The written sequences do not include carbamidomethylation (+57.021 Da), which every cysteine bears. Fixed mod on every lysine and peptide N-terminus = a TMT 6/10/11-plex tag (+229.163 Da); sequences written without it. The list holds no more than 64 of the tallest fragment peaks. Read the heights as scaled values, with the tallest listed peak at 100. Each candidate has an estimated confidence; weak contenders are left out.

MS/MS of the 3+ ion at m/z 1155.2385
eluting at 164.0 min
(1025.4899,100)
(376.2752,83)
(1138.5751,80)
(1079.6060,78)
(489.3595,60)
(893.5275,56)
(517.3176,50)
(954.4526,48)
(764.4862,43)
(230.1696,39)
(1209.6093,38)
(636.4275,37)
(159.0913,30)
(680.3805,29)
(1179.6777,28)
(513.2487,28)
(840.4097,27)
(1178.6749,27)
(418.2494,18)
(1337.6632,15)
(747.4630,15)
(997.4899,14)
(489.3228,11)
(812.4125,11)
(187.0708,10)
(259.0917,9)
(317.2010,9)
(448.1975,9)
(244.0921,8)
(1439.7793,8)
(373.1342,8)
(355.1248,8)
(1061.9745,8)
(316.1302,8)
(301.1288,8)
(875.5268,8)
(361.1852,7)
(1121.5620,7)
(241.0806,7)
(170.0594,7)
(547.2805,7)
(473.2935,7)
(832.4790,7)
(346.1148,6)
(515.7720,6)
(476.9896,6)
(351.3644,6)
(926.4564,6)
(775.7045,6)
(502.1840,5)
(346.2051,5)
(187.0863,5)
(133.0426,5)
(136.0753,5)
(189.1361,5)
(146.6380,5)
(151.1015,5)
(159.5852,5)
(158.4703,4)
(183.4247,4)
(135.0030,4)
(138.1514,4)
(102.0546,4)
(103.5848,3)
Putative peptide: STVYCNAIAQGGEEEWNFVWEQFLK, probability 0.99
Error: -0.7 ppm
Bond coverage: 18 of 24
Order not fixed by the main ion series: G11-W16, N17-F18
Identified fragments: 102.0546 [imm(E)], 133.0426 [imm(C(cam))], 136.0753 [imm(Y)], 159.0913 [imm(W)], 187.0708 [internal-GE], 230.1696 [intact tag], 241.0806 [internal-EE-H2O], 244.0921 [internal-GGE], 259.0917 [internal-EE], 301.1288 [internal-WN], 316.1302 [internal-EW], 317.2010 [b1], 346.1148 [internal-CNA], 361.1852 [internal-NFV], 373.1342 [internal-GGEE], 376.2752 [y1], 418.2494 [b2], 448.1975 [internal-WNF], 489.3228 [a3], 489.3595 [y2], 517.3176 [b3], 636.4275 [y3], 680.3805 [b4], 747.4630 [y4-NH3], 764.4862 [y4], 812.4125 [a5], 840.4097 [b5], 893.5275 [y5], 926.4564 [a6], 954.4526 [b6], 997.4899 [a7], 1025.4899 [b7], 1079.6060 [y6], 1138.5751 [b8], 1178.6749 [y7], 1179.6777 [y7 M+1], 1209.6093 [b9], 1337.6632 [b10], 1439.7793 [y9]

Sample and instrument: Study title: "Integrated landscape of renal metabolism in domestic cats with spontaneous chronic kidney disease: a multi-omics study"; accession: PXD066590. Source organism: Felis catus. Experimental condition: material: kidney cortex. Enzyme: trypsin. Acquired on Orbitrap Fusion Lumos.